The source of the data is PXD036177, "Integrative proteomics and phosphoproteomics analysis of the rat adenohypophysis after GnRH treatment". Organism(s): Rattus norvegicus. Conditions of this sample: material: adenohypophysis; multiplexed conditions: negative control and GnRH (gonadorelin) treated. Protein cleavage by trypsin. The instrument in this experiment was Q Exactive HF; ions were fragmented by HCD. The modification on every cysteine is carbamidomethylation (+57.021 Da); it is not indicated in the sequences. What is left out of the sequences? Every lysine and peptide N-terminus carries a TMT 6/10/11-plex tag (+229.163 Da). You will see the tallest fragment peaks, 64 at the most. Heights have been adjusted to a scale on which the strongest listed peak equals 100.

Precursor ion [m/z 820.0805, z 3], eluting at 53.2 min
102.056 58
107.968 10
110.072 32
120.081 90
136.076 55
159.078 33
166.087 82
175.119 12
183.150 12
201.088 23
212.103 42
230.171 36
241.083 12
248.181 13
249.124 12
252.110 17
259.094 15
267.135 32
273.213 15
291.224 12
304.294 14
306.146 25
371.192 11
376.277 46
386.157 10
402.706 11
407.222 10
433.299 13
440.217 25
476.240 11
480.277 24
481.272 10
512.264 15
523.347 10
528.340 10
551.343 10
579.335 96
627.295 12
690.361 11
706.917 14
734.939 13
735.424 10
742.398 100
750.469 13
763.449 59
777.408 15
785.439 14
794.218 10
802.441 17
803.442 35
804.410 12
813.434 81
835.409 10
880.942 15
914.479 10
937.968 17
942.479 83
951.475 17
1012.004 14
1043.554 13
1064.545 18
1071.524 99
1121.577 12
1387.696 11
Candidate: SYVYAEEPNIDIHNFLGTF (very strong, 99%)
Chemical formula: C112[13C]4H165N24[15N]O34
Calculated mass: 2457.2055 Da
Explained intensity: 68%
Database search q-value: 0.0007
Fragment annotation:
imm(E): 102.056
imm(H): 110.072
imm(F): 120.081
imm(Y): 136.076
internal GT: 159.078
y1: 166.087
internal AE: 201.088
internal PN: 212.103
intact tag: 230.171
internal EE-H2O: 241.083
y2-H2O: 249.124
internal HN: 252.110
internal EE: 259.094
y2: 267.135
y3-H2O: 306.146
internal PNID: 440.217
internal IHNF: 512.264
a3: 551.343
b3: 579.335
internal PNIDIH: 690.361
b4: 742.398
a5: 785.439
b5: 813.434
y7: 835.409
b13 2+: 880.942
a6: 914.479
b14 2+: 937.968
b6: 942.479
b7: 1071.524
y12: 1387.696